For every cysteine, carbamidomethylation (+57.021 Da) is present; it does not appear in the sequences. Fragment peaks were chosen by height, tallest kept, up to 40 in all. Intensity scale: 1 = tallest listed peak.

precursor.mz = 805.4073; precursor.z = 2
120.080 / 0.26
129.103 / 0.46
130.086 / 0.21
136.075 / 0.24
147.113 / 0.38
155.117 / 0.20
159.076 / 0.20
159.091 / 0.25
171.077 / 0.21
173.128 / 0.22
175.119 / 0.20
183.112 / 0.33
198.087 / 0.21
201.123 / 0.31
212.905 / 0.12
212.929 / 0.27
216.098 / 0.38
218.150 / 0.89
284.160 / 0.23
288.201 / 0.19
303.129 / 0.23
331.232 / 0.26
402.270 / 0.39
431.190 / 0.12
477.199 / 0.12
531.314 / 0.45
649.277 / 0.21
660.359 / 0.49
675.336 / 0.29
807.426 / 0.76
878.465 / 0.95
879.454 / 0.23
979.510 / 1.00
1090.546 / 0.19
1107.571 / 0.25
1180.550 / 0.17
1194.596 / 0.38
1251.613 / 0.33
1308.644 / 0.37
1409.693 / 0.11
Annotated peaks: 147.113 y1 +K, 218.150 y2 +A, 331.232 y3 +I, 402.270 y4 +A, 531.314 y5 +E, 660.359 y6 +E, 807.426 y7 +F, 878.465 y8 +A, 979.510 y9 +T, 1107.571 y10 +Q, 1194.596 y11 +S, 1251.613 y12 +G, 1308.644 y13 +G, 1409.693 y14 +T, 201.123 b2 +IS, 129.103 y1-H2O, 130.086 y1-NH3, 1090.546 y10-NH3, 183.112 b2-H2O, 284.160 b3-H2O, 173.128 a2, 159.076 int(TG), 198.087 int(SQ-H2O), 216.098 int(SQ), 303.129 int(STGG), 477.199 int(AFEE), 120.080 immonium F
Putative peptide: ISTGGSQTAFEEAIAK
Match confidence: very strong, 99%
Molecular formula: C69H112N18O26
Calculated monoisotopic mass: 1608.7995 Da
Mass error: +0.3 ppm
Matched intensity: 79%
Bonds covered: 14 of 15
Precursor neutral mass: 1608.800 Da
Order not fixed by the main ion series: I1-S2

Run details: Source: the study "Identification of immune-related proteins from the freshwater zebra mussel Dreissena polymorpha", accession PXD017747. The biological material was derived from Dreissena polymorpha. Digested with trypsin. Run on Q Exactive HF.